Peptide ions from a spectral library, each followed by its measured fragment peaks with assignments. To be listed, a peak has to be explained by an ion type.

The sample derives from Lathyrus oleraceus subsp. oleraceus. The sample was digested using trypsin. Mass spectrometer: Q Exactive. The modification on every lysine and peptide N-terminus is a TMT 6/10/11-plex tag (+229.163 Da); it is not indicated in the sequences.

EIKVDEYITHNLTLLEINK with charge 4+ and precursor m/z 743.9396
  moz: 1997.113; h: 21; annotation: b13-H2O
  moz: 1800.988; h: 59; annotation: b11
  moz: 1783.979; h: 8; annotation: b11-NH3
  moz: 1772.996; h: 11; annotation: a11
  moz: 1686.935; h: 20; annotation: b10
  moz: 1668.942; h: 14; annotation: b10-H2O
  moz: 1549.888; h: 64; annotation: b9
  moz: 1531.876; h: 64; annotation: b9-H2O
  moz: 1521.894; h: 8; annotation: a9
  moz: 1448.840; h: 52; annotation: b8
  moz: 1420.850; h: 13; annotation: a8
  moz: 1335.758; h: 100; annotation: b7
  moz: 1307.760; h: 25; annotation: y18^2
  moz: 1172.692; h: 66; annotation: b6
  moz: 1059.664; h: 4; annotation: y7
  moz: 1043.649; h: 53; annotation: b5
  moz: 958.616; h: 8; annotation: y6
  moz: 845.528; h: 10; annotation: y5
  moz: 732.446; h: 20; annotation: y4
  moz: 638.697; h: 4; annotation: b12^3
  moz: 603.404; h: 18; annotation: y3
  moz: 490.319; h: 22; annotation: y2
  moz: 473.293; h: 5; annotation: y2-NH3
  moz: 464.816; h: 3; annotation: b4^2
  moz: 376.275; h: 33; annotation: y1
  moz: 359.212; h: 4; annotation: b1
  moz: 353.157; h: 3; annotation: internal THN
  moz: 252.109; h: 6; annotation: internal HN
  moz: 239.114; h: 4; annotation: internal TH
  moz: 230.170; h: 51; annotation: cleaved tag
  moz: 228.134; h: 3; annotation: internal NL
  moz: 215.139; h: 3; annotation: internal IT
  moz: 211.119; h: 3; annotation: internal TH-CO
  moz: 197.128; h: 5; annotation: internal IT-H2O
  moz: 136.076; h: 11; annotation: immonium Y
  moz: 110.072; h: 50; annotation: immonium H
Match probability: 99%